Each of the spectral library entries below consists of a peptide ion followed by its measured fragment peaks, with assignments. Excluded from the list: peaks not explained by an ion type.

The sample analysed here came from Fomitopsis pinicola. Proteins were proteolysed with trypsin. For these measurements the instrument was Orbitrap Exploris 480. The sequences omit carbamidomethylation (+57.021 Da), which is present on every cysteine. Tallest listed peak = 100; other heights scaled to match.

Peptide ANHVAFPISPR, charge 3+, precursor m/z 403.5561
mz[120.081] = 100 imm(F),
mz[175.119] = 61 y1,
mz[285.174] = 27 y5 2+,
mz[323.147] = 13 b3,
mz[359.206] = 37 y3,
mz[422.219] = 24 b4,
mz[472.292] = 33 y4,
mz[493.256] = 26 b5,
mz[569.346] = 25 y5,
mz[640.318] = 15 b6
Conf.: 99%

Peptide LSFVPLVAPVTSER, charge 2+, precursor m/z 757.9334
mz[120.081] = 56 imm(F),
mz[175.119] = 7 y1,
mz[183.150] = 10 internal PL-CO,
mz[201.123] = 5 b2,
mz[211.145] = 9 internal PL,
mz[235.110] = 4 internal SF,
mz[310.214] = 9 internal VPL,
mz[330.180] = 38 b3-H2O,
mz[348.192] = 11 b3,
mz[688.365] = 19 y6,
mz[858.467] = 15 y8,
mz[1068.604] = 100 y10
Conf.: 99%

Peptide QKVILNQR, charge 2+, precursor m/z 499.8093
mz[175.120] = 20 y1,
mz[239.151] = 57 b2-H2O,
mz[240.134] = 46 b2-NH3,
mz[303.180] = 7 y2,
mz[339.203] = 26 b3-NH3,
mz[417.222] = 23 y3,
mz[452.290] = 13 b4-NH3,
mz[490.805] = 44 p-H2O 2+,
mz[530.307] = 63 y4,
mz[643.391] = 91 y5,
mz[742.457] = 100 y6
Conf.: 99%

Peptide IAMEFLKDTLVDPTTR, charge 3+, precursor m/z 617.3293
mz[120.081] = 10 imm(F),
mz[157.134] = 24 a2,
mz[175.119] = 8 y1,
mz[185.128] = 24 b2,
mz[203.086] = 4 internal AM,
mz[237.635] = 8 y4 2+,
mz[242.185] = 6 internal LK,
mz[261.090] = 13 internal ME,
mz[276.168] = 5 y2,
mz[332.129] = 4 internal AME,
mz[408.159] = 9 internal MEF,
mz[457.245] = 6 y4-NH3,
mz[474.267] = 100 y4,
mz[479.196] = 5 internal AMEF,
mz[589.299] = 21 y5,
mz[688.365] = 16 y6,
mz[801.441] = 7 y7,
mz[868.942] = 5 y15 2+,
mz[902.492] = 10 y8,
mz[1017.515] = 24 y9,
mz[1049.546] = 9 b9,
mz[1145.612] = 9 y10
Conf.: 99%